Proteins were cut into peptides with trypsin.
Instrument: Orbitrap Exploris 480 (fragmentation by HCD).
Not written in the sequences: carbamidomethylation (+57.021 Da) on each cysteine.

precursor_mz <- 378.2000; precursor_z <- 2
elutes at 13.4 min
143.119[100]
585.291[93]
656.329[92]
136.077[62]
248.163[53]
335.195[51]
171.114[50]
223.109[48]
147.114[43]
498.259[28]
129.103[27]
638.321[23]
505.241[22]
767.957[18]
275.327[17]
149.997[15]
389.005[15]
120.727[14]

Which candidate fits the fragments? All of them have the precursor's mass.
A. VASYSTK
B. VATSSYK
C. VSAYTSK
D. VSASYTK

A, peptide VASYSTK.

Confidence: very strong, 99%
Peak labels:
y1-H2O	129.103
Imm-Y	136.077
a2	143.119
y1	147.114
b2	171.114
y2	248.163
y3	335.195
y4	498.259
y5	585.291
y6-H2O	638.321
y6	656.329